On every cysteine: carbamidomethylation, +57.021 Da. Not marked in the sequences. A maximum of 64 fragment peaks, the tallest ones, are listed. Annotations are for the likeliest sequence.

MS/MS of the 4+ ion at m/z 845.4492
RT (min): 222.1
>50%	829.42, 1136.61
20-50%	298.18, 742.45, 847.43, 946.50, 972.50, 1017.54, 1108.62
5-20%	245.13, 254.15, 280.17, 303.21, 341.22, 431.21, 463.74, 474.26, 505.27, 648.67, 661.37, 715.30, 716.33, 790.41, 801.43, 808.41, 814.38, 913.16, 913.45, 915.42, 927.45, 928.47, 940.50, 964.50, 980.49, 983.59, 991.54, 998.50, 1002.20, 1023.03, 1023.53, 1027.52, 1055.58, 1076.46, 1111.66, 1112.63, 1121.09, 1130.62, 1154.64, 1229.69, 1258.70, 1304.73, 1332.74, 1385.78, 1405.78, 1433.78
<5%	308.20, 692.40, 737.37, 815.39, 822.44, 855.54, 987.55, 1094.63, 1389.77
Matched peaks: {"y_2 +RK": 303.21, "y_4 +SD": 505.27, "y_6 +GV": 661.37, "y_7 +E": 790.41, "y_9 +VG": 946.50, "y_10 +A": 1017.54, "y_11 +I": 1130.62, "y_12 +V": 1229.69, "y_14 +GV": 1385.78, "y_20^2": 964.50, "b_7": 847.43, "b_6-18": 716.33, "b_7-18": 829.42, "b_8-17": 927.45, "b_8-18^2": 463.74, "b_9-18": 1023.53, "b_10-18": 1136.61, "b_12-18": 1332.74, "b_13-18": 1433.78, "int PVT-18": 280.17, "int PVT": 298.18, "int LPP": 308.20, "int IAVG": 341.22}
Match: Q(deam)GLYDRLPPLPVTPGMEGAGVVIAVGEGVSDRK
Reliability: very likely
Chemical formula: C149H244N40O47S; Calculated monoisotopic mass: 3377.7653 Da; Mass error: +0.7 ppm; Cleavages seen: 11 of 32; Species: Homo sapiens; Precursor neutral mass: 3377.768 Da

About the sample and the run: Sample: Homo sapiens. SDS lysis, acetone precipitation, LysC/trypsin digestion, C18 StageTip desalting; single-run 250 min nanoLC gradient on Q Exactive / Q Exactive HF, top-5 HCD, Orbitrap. The sample: material: cell line; strain: OVCAR5. Peptides were generated by digestion with trypsin. The spectra were recorded with HCD fragmentation.